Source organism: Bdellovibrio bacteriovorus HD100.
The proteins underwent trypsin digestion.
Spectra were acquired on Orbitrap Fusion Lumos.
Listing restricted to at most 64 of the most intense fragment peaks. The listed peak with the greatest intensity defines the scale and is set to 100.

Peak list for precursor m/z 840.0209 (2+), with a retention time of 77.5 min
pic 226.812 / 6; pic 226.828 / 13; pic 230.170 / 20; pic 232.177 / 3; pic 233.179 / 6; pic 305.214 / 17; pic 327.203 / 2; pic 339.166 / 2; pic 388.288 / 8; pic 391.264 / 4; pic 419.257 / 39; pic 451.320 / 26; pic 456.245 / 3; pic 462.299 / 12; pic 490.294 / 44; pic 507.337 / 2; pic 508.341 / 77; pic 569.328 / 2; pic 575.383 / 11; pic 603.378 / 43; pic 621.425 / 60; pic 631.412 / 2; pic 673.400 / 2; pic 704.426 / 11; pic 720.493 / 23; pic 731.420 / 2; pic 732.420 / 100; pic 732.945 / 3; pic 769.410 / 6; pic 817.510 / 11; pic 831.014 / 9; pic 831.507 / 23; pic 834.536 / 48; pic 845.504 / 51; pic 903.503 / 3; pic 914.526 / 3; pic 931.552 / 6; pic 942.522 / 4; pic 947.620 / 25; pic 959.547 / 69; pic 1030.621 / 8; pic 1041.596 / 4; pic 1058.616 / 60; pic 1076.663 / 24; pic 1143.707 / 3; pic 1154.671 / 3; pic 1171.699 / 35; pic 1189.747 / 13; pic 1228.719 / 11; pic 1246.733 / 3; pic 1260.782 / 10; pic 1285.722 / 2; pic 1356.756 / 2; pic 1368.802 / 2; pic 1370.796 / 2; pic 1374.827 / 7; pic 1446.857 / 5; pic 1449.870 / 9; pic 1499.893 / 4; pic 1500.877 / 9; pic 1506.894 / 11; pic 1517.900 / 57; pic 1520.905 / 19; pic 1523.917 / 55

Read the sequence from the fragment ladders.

In neutral form, the 2+ precursor at m/z 840.0209 has a mass of 1678.027 Da.

The y ions, taken from the C-terminus, build up from water plus a proton (19.018):
y1 451.320: +432.302 = K(+304.21)
y2 508.341: +57.021 = G
y3 621.425: +113.084 = L/I
y4 720.493: +99.068 = V
y5 834.536: +114.043 = N
y6 947.620: +113.084 = L/I
y7 1076.663: +129.043 = E
y8 1189.747: +113.084 = L/I
y9 1260.782: +71.035 = A
Gap from the last y ion to MH+: 418.25 = N with the terminal +304.21

From the N-terminus, the b series, with one proton (1.007) as its origin:
b1 419.257: +418.250 = N with the terminal +304.21
b2 490.294: +71.037 = A
b3 603.378: +113.084 = L/I
b4 732.420: +129.042 = E
b5 845.504: +113.084 = L/I
b6 959.547: +114.043 = N
b7 1058.616: +99.069 = V
b8 1171.699: +113.083 = L/I
b9 1228.719: +57.020 = G
(MH+ - H2O) less the final b ion: 432.30 = K(+304.21)

The matching sequence is (tmtpro)-NALEINVLGK(tmtpro), which has a calculated mass of 1678.027 Da. Note that the steps do not separate L from I.

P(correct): 99%
Matched peaks: y(1)+ 451.320, y(2)+ 508.341, y(3)+ 621.425, y(4)+ 720.493, y(5)+ 834.536, y(6)+ 947.620, y(7)+ 1076.663, y(8)+ 1189.747, y(9)+ 1260.782, b(1)+ 419.257, b(2)+ 490.294, b(3)+ 603.378, b(4)+ 732.420, b(5)+ 845.504, b(6)+ 959.547, b(7)+ 1058.616, b(8)+ 1171.699, b(9)+ 1228.719, y(5)-NH3+ 817.510, b(6)-NH3+ 942.522, b(7)-NH3+ 1041.596, b(8)-NH3+ 1154.671, a(1)+ 391.264, a(2)+ 462.299, a(3)+ 575.383, a(4)+ 704.426, a(6)+ 931.552, a(7)+ 1030.621, a(8)+ 1143.707, prec-H2O++ 831.014, prec-NH3++ 831.507, INV internal 327.203, EINV internal 456.245, intact tag 305.214